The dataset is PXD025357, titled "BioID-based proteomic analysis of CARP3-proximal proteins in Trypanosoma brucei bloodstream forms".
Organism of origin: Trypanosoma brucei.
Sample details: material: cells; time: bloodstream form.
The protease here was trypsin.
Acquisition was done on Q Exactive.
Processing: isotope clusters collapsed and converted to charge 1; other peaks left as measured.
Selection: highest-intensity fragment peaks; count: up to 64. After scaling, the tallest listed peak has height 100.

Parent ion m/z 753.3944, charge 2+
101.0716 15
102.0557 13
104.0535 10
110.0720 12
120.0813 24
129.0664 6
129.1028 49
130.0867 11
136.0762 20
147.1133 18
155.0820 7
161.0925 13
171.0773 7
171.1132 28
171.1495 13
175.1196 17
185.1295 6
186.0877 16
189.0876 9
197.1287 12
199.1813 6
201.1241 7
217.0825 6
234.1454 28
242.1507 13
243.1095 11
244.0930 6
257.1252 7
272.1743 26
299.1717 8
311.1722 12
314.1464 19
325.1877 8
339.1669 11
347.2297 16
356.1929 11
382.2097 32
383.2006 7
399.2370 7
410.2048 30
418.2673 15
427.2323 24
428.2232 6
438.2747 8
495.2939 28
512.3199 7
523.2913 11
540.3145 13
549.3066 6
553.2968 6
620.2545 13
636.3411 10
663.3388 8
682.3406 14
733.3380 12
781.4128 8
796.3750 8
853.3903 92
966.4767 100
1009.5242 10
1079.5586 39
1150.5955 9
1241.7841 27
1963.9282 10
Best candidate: LGANAILGC(cam)SMAISK - confident
PTMs: carbamidomethylation on C9
Share of listed intensity explained: 63%
Backbone bonds with an ion: 13 of 14
Protein's organism: Trypanosoma brucei
Fragment assignments:
- int GA-CO, 101.0716
- imm(M), 104.0535
- int GA, 129.0664
- y1-H2O, 129.1028
- y1-NH3, 130.0867
- y1, 147.1133
- b2, 171.1132
- int AI, 185.1295
- int AN, 186.0877
- int IS, 201.1241
- y2, 234.1454
- b3, 242.1507
- int GAN, 243.1095
- int ANA, 257.1252
- int NAI, 299.1717
- int GANA, 314.1464
- b4-NH3, 339.1669
- y3, 347.2297
- b4, 356.1929
- a5, 399.2370
- b5-NH3, 410.2048
- y4, 418.2673
- b5, 427.2323
- a6, 512.3199
- b6-NH3, 523.2913
- b6, 540.3145
- y5, 549.3066
- y6, 636.3411
- y7, 796.3750
- y8, 853.3903
- y9, 966.4767
- y10, 1079.5586
- y11, 1150.5955